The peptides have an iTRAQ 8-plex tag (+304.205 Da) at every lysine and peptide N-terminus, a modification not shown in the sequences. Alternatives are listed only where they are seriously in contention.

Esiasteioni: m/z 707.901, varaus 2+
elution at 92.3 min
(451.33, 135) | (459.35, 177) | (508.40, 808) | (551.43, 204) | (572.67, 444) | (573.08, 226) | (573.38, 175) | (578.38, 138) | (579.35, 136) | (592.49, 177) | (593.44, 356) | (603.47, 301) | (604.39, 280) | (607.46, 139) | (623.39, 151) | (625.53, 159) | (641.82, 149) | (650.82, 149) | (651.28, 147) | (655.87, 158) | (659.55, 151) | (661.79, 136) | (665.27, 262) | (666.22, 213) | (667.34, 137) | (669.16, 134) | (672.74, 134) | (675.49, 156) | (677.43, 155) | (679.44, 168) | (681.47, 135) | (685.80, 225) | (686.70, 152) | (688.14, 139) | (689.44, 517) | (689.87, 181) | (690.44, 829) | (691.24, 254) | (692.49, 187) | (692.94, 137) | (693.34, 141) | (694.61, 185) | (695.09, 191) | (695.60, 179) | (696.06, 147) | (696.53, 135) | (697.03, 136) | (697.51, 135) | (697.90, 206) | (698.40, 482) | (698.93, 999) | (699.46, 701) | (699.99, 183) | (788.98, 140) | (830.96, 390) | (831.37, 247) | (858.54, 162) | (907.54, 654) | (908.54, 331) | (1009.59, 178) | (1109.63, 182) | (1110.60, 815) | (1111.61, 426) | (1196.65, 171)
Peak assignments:
- 698.93: parent-H2O++
- 508.40: y2+
- 907.54: b5+
- 908.54: b5+ M+1
- 1009.59: y6+
- 679.44: b3+
- 623.39: y3+
- 651.28: a3+
- 451.33: y1+
Peptide call: TSWLDGK
Match confidence: 0.95
Molecular formula: C50[13C]14H103N15[15N]2O18
Calculated monoisotopic mass: 1413.8077 Da
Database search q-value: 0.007
Protein's organism: Rattus norvegicus
Observed mass: 1413.787 Da

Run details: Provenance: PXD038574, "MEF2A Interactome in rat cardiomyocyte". The sample was obtained from Rattus norvegicus. The digestion used trypsin. Instrument used: Orbitrap Fusion. Fragmentation used: CID. Fragment masses are of low resolution, good to about 0.5 m/z.